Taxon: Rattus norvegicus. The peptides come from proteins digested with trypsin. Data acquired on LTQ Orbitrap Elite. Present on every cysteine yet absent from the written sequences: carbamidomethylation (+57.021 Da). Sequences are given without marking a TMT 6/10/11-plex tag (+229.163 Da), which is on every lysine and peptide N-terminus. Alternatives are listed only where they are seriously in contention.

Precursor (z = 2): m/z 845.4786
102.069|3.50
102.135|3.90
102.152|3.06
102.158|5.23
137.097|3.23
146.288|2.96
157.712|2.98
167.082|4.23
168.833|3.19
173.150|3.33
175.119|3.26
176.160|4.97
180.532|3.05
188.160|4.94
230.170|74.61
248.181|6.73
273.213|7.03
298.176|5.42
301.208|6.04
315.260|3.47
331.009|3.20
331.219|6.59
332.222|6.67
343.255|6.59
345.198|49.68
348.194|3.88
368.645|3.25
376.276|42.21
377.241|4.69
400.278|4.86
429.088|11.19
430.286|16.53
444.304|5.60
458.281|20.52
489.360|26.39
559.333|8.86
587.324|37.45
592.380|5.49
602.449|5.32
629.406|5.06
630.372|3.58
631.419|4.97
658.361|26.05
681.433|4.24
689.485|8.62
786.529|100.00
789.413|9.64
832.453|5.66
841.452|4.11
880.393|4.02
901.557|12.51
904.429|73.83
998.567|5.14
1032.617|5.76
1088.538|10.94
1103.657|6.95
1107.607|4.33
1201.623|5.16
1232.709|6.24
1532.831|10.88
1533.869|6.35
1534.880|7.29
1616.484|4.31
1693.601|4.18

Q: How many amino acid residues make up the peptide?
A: 11 residues in total.

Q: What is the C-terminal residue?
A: Lysine, i.e. K.

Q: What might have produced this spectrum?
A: DIEAMDPSILK (0.99)

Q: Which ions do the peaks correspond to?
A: 230.170 is intact tag | 298.176 is int(PSI) | 345.198 is b1+ | 376.276 is y1+ | 430.286 is a2+ | 458.281 is b2+ | 489.360 is y2+ | 559.333 is a3+ | 587.324 is b3+ | 602.449 is y3+ | 658.361 is b4+ | 786.529 is y5+ | 901.557 is y6+ | 904.429 is b6+

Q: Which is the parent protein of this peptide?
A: Vesicle-fusing ATPase (Nsf, Q9QUL6), residues 151 to 161 (shared; other genes: 1).